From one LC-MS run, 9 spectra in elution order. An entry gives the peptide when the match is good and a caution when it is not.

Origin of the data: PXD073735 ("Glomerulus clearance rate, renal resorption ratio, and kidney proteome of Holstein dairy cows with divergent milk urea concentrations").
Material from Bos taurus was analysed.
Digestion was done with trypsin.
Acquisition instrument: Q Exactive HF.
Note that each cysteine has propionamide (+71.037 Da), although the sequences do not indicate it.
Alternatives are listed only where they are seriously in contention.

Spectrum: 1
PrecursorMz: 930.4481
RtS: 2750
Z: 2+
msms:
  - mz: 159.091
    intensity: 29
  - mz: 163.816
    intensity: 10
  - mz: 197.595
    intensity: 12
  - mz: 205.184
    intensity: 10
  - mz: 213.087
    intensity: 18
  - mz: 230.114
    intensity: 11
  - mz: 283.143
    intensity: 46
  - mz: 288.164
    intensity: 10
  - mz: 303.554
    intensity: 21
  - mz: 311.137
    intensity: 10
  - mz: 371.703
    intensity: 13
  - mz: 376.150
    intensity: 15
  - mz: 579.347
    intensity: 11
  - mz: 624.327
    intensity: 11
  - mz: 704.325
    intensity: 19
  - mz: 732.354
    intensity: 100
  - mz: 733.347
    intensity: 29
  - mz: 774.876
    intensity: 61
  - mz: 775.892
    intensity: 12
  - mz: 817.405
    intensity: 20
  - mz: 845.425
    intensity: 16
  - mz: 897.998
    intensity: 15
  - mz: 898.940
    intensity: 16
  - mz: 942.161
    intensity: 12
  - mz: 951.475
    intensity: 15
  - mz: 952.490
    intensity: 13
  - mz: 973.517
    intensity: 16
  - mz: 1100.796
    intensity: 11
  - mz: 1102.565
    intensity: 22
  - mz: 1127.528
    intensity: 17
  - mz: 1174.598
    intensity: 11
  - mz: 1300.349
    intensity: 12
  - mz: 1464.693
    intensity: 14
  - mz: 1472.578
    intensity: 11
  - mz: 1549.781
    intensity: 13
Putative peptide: YFPDYAEKIPGDSTQK via the M+1 peak
Probability: 90%
Explained intensity: 49%
Annotated peaks: 213.09 [int. PD], 230.11 [int. TQ], 283.14 [a2+], 311.14 [b2+], 376.15 [int. PDY], 732.35 [y7+], 774.88 [y14++], 845.43 [y8+], 973.52 [y9+], 1102.57 [y10+], 1127.53 [b9+]

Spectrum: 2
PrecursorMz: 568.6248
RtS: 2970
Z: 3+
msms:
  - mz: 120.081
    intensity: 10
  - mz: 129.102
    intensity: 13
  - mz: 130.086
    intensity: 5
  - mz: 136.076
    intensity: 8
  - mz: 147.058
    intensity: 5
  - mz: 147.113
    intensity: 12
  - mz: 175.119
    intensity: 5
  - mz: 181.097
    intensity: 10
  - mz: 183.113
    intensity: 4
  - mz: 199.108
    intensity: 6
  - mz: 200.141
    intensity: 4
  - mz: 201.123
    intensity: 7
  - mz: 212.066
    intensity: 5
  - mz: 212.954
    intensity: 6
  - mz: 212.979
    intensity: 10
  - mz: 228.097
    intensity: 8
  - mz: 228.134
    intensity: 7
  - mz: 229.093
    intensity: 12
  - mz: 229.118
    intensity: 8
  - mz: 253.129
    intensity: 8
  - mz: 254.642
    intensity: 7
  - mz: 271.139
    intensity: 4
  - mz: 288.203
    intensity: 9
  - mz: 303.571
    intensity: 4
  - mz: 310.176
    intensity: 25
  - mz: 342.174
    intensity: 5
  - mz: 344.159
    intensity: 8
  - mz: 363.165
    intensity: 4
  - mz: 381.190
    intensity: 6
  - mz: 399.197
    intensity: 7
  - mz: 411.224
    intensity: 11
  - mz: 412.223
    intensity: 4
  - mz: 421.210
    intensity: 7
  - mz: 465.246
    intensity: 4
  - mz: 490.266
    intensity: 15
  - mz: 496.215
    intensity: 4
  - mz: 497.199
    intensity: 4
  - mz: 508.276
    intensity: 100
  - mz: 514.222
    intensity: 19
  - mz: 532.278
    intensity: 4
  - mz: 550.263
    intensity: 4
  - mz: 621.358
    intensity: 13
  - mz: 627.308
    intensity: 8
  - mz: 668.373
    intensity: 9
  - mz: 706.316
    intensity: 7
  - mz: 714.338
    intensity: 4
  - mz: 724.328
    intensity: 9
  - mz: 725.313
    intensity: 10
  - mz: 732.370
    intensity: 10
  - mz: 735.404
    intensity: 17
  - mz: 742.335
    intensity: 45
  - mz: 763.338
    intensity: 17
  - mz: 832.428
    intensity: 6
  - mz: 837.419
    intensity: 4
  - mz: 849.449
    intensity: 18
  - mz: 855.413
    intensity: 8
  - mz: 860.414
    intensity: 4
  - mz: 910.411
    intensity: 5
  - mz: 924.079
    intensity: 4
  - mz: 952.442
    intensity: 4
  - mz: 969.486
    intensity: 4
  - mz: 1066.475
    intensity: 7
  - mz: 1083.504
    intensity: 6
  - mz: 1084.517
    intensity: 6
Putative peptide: [Formyl]-NKQDLDINNIPTYK
Probability: 90%
Mass error: -0.0 ppm | Explained intensity: 74%
Annotated peaks: 129.10 [y1-H2O+], 130.09 [y1-NH3+], 136.08 [b2++], 147.11 [y1+], 181.10 [int. PT-H2O], 199.11 [int. PT], 200.14 [int. IN-CO], 201.12 [int. DL-CO], 228.13 [int. IN], 229.09 [int. NN], 229.12 [int. DL], 253.13 [b2-H2O+], 254.64 [y4++], 271.14 [b2+], 310.18 [y2+], 342.17 [int. INN], 381.19 [b3-H2O+], 399.20 [b3+], 411.22 [y3+], 490.27 [y4-H2O+], 496.22 [b4-H2O+], 497.20 [b4-NH3+], 508.28 [y4+], 514.22 [b4+], 621.36 [y5+], 627.31 [b5+], 714.34 [a6+], 724.33 [b6-H2O+], 725.31 [b6-NH3+], 735.40 [y6+], 742.34 [b6+], 832.43 [y7-NH3+], 849.45 [y7+], 855.41 [b7+], 952.44 [b8-NH3+], 1066.48 [b9-NH3+], 1083.50 [b9+], 1084.52 [b9+ iso1]

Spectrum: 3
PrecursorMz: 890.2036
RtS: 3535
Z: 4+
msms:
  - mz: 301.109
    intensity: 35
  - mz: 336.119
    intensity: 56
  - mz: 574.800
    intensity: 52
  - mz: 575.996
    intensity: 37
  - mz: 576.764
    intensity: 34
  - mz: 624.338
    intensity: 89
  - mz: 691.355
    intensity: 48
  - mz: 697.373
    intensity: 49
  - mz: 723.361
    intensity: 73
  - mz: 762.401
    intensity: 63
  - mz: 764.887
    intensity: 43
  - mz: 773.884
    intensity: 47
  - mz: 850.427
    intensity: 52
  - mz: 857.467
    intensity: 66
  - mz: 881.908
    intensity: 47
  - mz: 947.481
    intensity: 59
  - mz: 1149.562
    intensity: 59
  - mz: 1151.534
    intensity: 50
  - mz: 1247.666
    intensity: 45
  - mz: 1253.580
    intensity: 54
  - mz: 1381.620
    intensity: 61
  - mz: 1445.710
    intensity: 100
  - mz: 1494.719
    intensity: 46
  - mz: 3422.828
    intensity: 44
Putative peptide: KPSQPASPGLANVTTTVEGNILETGM[Oxidation]GQAASEASVK via the M+1 peak
Probability: 90%
Explained intensity: 47%
Annotated peaks: 574.80 [b12++], 624.34 [b13++], 691.36 [y7+], 762.40 [y8+], 850.43 [b9+], 947.48 [y10+], 1151.53 [y12+], 1247.67 [b13+], 1253.58 [y25-NH3++], 1381.62 [y14+], 1494.72 [y15+]

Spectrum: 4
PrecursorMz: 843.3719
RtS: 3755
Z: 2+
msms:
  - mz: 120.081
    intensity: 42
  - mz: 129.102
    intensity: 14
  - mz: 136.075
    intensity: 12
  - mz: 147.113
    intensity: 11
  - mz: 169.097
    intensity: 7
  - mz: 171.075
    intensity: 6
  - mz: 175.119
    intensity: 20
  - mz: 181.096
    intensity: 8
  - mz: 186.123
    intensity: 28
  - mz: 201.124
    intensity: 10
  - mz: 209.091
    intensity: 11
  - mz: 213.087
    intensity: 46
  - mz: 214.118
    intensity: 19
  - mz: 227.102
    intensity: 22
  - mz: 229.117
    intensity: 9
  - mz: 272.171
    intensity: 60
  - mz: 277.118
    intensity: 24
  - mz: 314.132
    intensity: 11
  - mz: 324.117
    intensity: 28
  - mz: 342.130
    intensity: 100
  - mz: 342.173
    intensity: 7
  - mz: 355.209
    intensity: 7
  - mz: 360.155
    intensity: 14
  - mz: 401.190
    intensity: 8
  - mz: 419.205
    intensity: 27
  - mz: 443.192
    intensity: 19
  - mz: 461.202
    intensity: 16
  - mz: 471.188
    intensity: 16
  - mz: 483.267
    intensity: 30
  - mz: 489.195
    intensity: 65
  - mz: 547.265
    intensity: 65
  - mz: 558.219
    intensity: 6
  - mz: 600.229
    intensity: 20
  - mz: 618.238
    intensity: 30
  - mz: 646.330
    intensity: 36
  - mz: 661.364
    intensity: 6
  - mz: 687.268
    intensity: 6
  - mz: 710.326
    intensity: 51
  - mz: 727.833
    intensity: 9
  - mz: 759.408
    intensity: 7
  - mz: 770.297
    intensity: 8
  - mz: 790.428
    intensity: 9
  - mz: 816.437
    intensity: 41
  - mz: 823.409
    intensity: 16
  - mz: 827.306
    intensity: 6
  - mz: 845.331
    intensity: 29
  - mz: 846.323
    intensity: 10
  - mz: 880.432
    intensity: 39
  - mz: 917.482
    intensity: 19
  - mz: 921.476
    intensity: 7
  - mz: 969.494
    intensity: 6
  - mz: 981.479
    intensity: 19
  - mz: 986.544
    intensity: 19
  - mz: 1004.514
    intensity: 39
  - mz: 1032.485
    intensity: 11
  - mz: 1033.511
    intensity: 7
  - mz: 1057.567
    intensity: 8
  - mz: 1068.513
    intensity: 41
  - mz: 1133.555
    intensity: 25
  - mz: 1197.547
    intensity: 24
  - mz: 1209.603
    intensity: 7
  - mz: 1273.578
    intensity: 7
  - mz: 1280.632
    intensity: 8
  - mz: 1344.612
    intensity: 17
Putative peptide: [Formyl]-TPDFESTGLYGAM[Oxidation]PR
Probability: 85%
Mass error: -6.5 ppm | Explained intensity: 79%
Annotated peaks: 120.08 [imm F], 136.08 [imm Y], 175.12 [y1+], 209.09 [b2-H2O+], 213.09 [int. PD], 227.10 [b2+], 272.17 [y2+], 277.12 [int. FE], 314.13 [a3+], 324.12 [b3-H2O+], 342.13 [b3+], 355.21 [y3-CH4SO+], 360.16 [int. PDF], 419.21 [y3+], 461.20 [a4+], 471.19 [b4-H2O+], 483.27 [y5-CH4SO+], 489.20 [b4+], 547.27 [y5+], 600.23 [b5-H2O+], 618.24 [b5+], 646.33 [y6-CH4SO+], 687.27 [b6-H2O+], 710.33 [y6+], 759.41 [y7-CH4SO+], 816.44 [y8-CH4SO+], 823.41 [y7+], 845.33 [b8-H2O+], 880.43 [y8+], 917.48 [y9-CH4SO+], 981.48 [y9+], 1004.51 [y10-CH4SO+], 1068.51 [y10+], 1133.56 [y11-CH4SO+], 1197.55 [y11+], 1344.61 [y12+]

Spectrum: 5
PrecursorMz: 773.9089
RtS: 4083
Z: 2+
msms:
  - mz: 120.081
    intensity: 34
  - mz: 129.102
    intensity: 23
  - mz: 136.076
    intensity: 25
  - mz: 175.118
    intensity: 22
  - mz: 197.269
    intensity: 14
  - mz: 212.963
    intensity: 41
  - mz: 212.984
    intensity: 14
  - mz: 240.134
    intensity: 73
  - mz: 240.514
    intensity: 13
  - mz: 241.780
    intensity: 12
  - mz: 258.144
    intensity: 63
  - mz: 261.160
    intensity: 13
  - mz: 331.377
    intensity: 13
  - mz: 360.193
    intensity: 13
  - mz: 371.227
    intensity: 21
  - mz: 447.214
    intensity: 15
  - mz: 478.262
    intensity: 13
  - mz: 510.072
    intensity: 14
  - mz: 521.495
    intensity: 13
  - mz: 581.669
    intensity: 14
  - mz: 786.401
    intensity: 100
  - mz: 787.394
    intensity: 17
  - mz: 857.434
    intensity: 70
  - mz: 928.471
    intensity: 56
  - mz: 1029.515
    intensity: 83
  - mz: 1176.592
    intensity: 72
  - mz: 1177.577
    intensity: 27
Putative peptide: GSLLFTAAPLEE[Methyl]ER
Probability: 40%
Other candidates: GSLLFTAAPLEEE[Methyl]R [40%]; GSLLFTAAPLE[Methyl]EER [5%]
Annotated peaks (top candidate): 120.08 [imm F], 175.12 [y1+], 240.13 [b3-H2O+], 258.14 [b3+], 261.16 [int. LF], 371.23 [b4+], 447.21 [y3+], 786.40 [y6+], 857.43 [y7+], 928.47 [y8+], 1029.52 [y9+], 1176.59 [y10+]

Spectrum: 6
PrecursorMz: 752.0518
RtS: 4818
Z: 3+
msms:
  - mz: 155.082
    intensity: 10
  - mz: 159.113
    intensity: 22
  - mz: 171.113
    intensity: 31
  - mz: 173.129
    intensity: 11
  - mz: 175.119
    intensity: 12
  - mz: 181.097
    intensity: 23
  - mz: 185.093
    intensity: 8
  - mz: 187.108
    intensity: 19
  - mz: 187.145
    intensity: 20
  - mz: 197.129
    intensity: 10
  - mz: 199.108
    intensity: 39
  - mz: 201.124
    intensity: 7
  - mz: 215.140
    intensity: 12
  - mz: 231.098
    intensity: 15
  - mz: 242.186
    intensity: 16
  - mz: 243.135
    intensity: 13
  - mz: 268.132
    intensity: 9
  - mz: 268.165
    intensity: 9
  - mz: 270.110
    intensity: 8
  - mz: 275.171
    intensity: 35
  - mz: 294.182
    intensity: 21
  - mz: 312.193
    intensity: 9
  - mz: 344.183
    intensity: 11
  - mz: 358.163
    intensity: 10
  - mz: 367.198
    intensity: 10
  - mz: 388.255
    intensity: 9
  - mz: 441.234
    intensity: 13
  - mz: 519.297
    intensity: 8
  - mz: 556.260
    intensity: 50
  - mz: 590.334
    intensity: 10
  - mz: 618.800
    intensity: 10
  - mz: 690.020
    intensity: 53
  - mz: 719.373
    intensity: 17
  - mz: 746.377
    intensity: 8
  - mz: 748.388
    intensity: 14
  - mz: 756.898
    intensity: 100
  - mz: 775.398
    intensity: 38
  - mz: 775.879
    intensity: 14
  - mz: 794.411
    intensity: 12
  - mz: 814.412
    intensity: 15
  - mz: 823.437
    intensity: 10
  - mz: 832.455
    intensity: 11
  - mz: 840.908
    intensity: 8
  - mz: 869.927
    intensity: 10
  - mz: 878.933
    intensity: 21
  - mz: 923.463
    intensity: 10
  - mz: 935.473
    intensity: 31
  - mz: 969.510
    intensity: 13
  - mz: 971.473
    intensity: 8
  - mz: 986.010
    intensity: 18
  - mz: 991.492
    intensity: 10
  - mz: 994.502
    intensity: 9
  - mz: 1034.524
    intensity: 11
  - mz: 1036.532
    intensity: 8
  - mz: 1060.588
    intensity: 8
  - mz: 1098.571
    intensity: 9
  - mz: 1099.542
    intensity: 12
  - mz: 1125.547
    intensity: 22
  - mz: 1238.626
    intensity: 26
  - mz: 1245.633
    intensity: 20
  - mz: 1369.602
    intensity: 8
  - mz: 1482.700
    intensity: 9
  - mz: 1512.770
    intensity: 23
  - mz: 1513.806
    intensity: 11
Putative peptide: VSPTIEDPGIFEHIEAMLKQ
Probability: 99%
Mass error: -0.7 ppm | Explained intensity: 74% | Specificity: one end was not made by the enzyme
Annotated peaks: 155.08 [int. PG], 159.11 [a2+], 171.11 [int. GI], 181.10 [int. PT-H2O], 185.09 [int. SP], 187.11 [b2+], 187.15 [int. TI-CO], 197.13 [int. TI-H2O], 199.11 [int. PT], 215.14 [int. TI], 242.19 [int. LK], 243.14 [int. IE], 268.17 [int. PGI], 270.11 [int. DPG], 275.17 [y2+], 294.18 [int. PTI-H2O], 312.19 [int. PTI], 344.18 [int. TIE], 358.16 [int. IED], 367.20 [b4-H2O+], 388.26 [y3+], 441.23 [int. PTIE], 519.30 [y4+], 556.26 [int. PTIED], 590.33 [y5+], 690.02 [y18+++], 719.37 [y6+], 746.38 [p-NH3+++], 748.39 [y13-NH3++], 756.90 [y13++], 814.41 [y14++], 832.46 [y7+], 869.93 [y15-H2O++], 878.93 [y15++], 935.47 [y16++], 969.51 [y8+], 986.01 [y17++], 1034.52 [y18++], 1098.57 [y9+], 1245.63 [y10+], 1512.77 [y13+]

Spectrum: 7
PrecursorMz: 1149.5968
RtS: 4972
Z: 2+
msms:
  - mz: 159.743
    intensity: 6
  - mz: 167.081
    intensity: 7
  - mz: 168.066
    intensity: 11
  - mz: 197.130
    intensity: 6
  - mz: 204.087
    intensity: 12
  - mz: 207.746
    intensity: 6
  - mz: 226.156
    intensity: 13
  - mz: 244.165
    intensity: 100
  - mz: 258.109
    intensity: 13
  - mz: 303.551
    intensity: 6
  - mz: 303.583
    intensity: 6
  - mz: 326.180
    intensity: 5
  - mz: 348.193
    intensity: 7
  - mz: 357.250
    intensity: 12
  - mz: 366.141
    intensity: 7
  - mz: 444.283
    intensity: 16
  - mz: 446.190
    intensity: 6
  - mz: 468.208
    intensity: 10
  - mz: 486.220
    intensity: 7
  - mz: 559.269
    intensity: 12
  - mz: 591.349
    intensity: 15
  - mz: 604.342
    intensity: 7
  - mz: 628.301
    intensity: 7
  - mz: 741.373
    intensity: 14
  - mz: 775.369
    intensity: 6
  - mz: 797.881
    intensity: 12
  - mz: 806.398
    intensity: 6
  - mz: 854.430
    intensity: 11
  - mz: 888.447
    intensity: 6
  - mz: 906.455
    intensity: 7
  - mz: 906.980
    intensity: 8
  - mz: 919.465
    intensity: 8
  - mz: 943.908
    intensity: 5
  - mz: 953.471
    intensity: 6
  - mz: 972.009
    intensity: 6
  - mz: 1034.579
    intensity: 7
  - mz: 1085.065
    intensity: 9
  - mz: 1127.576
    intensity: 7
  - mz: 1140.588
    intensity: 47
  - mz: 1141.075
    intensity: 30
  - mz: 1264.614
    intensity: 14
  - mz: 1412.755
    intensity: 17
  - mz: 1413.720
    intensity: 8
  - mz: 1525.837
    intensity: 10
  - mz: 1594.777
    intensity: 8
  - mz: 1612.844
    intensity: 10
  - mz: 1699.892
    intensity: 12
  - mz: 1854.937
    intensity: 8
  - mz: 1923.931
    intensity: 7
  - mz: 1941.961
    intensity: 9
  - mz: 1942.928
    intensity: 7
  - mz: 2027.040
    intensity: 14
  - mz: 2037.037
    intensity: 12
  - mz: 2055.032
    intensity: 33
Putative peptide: EGALDLSSLGAIDTTQLFSLPK, carrying a sodium ion in place of a proton (+21.982 Da) at an undetermined site
Probability: 90%
Annotated peaks: 226.16 [y2-H2O+], 244.17 [y2+], 258.11 [b3+], 348.19 [int. LFS], 357.25 [y3+], 444.28 [y4+], 468.21 [b5-H2O+], 486.22 [b5+], 591.35 [y5+], 906.98 [y17++], 1034.58 [y9+], 1085.07 [y21++], 1127.58 [b12+], 1140.59 [p-H2O++], 1141.08 [p-NH3++], 1264.61 [b13+], 1412.76 [y13+], 1525.84 [y14+], 1594.78 [b16+], 1612.84 [y15+], 1699.89 [y16+], 1854.94 [b18+], 1923.93 [b19-H2O+], 1941.96 [b19+], 2027.04 [a20+], 2037.04 [b20-H2O+], 2055.03 [b20+]

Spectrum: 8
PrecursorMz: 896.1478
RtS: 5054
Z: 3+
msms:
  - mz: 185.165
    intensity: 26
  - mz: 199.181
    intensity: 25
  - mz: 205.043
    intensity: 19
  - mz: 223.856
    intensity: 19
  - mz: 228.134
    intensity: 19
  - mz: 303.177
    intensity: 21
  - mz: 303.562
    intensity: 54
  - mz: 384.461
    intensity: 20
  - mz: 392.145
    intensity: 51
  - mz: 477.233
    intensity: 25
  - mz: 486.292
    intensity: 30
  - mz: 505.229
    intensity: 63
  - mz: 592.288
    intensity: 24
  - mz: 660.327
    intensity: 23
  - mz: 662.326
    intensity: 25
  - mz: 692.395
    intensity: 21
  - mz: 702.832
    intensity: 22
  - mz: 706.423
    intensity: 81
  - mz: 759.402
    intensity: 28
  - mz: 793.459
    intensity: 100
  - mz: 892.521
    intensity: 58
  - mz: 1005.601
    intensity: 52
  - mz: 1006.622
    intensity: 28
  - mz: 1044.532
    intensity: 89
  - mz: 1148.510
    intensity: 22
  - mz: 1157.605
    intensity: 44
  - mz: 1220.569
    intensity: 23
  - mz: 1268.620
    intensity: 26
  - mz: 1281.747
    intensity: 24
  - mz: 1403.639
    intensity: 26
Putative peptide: LTSAIGAQGPASM[Oxidation]MAYLLVSGLFLTR via the M+2 peak
Probability: 30%
Other candidates: LTSAIGAQGPASMM[Oxidation]AYLLVSGLFLTR via the M+2 peak [30%]
Annotated peaks (top candidate): 486.29 [b5+], 706.42 [y6+], 793.46 [y7+], 892.52 [y8+], 1005.60 [y9+], 1268.62 [b14-CH4SO+], 1281.75 [y11+], 1403.64 [b15+]

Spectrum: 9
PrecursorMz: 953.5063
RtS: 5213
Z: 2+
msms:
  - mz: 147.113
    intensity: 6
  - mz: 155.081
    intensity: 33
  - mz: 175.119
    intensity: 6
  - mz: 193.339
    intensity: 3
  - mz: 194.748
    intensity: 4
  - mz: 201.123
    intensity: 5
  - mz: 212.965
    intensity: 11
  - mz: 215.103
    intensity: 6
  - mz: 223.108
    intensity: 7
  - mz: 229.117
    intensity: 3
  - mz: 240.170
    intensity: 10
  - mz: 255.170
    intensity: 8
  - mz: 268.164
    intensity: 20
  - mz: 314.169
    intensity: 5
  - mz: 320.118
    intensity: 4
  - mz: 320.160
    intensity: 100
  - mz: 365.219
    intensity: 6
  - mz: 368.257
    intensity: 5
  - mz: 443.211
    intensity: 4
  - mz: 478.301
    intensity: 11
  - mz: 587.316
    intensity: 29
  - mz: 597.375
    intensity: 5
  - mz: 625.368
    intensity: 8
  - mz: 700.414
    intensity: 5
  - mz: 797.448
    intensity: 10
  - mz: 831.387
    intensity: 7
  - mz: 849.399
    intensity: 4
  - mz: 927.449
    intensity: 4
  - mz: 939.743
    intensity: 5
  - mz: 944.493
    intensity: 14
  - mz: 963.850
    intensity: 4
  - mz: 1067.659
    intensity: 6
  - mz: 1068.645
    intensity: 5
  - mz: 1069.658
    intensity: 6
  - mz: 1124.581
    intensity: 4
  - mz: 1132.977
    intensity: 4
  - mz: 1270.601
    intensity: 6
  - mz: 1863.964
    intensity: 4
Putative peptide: AE[Methyl]VESFATLFPLPGLPGF
Probability: 85%
Mass error: +3.0 ppm | Explained intensity: 69%
Annotated peaks: 155.08 [int. PG], 201.12 [int. VE-CO], 215.10 [b2+], 223.11 [y2+], 229.12 [int. VE], 268.16 [int. LPG], 314.17 [b3+], 320.16 [y3+], 365.22 [int. PLPG], 443.21 [b4+], 478.30 [int. PLPGL], 587.32 [y6+], 700.41 [y7+], 797.45 [y8+], 831.39 [b8-H2O+], 849.40 [b8+], 944.49 [p-H2O++]